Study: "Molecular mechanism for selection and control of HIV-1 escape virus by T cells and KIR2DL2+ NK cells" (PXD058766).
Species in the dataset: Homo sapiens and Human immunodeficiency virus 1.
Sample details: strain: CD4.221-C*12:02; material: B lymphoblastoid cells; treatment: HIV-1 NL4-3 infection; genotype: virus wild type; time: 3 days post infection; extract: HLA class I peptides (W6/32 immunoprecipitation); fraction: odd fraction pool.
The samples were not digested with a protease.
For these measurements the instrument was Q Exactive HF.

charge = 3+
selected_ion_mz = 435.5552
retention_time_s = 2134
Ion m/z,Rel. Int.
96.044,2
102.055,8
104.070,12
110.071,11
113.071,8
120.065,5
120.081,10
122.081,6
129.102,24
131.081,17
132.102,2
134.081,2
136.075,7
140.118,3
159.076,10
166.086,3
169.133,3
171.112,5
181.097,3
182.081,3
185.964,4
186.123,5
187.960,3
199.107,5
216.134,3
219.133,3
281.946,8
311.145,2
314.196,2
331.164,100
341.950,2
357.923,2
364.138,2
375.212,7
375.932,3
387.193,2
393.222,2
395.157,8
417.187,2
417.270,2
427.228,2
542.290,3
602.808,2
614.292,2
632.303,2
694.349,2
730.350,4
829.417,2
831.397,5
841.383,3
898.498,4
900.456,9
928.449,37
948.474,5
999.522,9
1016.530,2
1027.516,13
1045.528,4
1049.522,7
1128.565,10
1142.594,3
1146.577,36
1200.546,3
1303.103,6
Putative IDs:
#1 GTPTSKTFEHVT [0.99]
PTMs: none
Chemical formula: C57H89N15O20
Calculated mass: 1303.6408 Da
Mass error: +2.3 ppm
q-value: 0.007
Species: Homo sapiens
Neutral mass: 1303.644 Da
Assignments: y1-18 = 102.055, imm(H) = 110.071, y1 = 120.065, imm(F) = 120.081, a2 = 131.081, b2 = 159.076, y2 = 219.133, y5-18 = 614.292, y5 = 632.303, y8 = 948.474, y9 = 1049.522, y10-18 = 1128.565, y10 = 1146.577